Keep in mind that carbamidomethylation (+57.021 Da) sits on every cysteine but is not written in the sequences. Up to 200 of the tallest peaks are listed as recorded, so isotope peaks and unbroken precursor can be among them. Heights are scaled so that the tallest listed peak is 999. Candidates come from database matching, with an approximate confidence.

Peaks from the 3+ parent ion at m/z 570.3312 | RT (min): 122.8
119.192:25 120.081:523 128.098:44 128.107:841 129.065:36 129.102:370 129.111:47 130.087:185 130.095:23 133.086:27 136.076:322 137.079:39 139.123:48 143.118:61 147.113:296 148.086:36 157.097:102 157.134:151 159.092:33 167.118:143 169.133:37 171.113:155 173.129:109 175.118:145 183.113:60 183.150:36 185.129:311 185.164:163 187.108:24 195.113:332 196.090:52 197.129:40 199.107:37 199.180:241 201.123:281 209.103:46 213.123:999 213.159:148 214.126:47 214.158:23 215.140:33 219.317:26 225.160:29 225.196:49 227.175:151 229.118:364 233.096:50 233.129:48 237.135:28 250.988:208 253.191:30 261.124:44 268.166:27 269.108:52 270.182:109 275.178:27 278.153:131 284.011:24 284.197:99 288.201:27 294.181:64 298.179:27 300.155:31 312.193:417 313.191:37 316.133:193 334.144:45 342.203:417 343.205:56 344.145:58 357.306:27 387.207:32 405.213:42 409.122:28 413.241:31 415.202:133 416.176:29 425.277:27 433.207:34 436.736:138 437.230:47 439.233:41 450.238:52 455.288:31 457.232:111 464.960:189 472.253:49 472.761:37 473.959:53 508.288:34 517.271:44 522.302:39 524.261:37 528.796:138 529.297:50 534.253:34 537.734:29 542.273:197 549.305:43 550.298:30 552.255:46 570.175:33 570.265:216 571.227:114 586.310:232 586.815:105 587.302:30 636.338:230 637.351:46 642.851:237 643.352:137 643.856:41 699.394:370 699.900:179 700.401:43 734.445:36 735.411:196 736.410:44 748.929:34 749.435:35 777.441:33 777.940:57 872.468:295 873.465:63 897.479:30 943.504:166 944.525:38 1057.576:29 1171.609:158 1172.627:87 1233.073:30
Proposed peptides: {"[Acetyl]-LGVLIDLAHVSVATMK": "fairly confident"}
Molecular formula: C77H133N19O22S
Intensity explained: 67%
Bonds covered: 14 of 15
Protein match: Dipeptidase 1 (DPEP1, P16444)
Protein's organism: Homo sapiens
Order not fixed by the main ion series: A13-T14
Matched peaks: 128.11 = a1; 129.10 = y1-H2O; 129.11 = a1 iso1; 130.09 = y1-NH3; 143.12 = int VA-CO; 147.11 = y1; 157.10 = int GV; 171.11 = int VA; 185.13 = a2; 185.16 = int VL-CO; 187.11 = int VS; 195.11 = b2-H2O; 199.18 = int LI-CO; 201.12 = int ID-CO; 209.10 = int AH; 213.12 = b2; 213.16 = int VL; 214.13 = b2 iso1; 227.18 = int LI; 229.12 = int ID; 233.10 = int TM; 237.14 = int HV; 261.12 = y2-NH3; 270.18 = int GVL; 278.15 = y2; 284.20 = a3; 294.18 = b3-H2O; 300.16 = int DLA; 312.19 = b3; 342.20 = int LID; 343.21 = int LID iso1; 413.24 = int IDLA; 425.28 = b4; 433.21 = y4-NH3; 436.74 = y8^2; 450.24 = y4; 455.29 = int LIDL; 472.25 = y9^2; 528.80 = y10^2; 529.30 = y10^2 iso1; 549.31 = y5; 586.31 = y11^2; 586.82 = y11^2 iso1; 636.34 = y6; 642.85 = y12^2; 643.35 = y12^2 iso1; 643.86 = y12^2 iso2; 699.39 = y13^2; 699.90 = y13^2 iso1; 700.40 = y13^2 iso2; 735.41 = y7; 736.41 = y7 iso1; 748.93 = y14^2; 749.44 = y14^2 iso1; 777.44 = y15^2; 777.94 = y15^2 iso1; 872.47 = y8; 873.47 = y8 iso1; 943.50 = y9; 1171.61 = y11

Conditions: The origin of the sample is Homo sapiens. The proteins had been digested by trypsin. Spectra were acquired by HCD fragmentation; the instrument was Q Exactive Plus.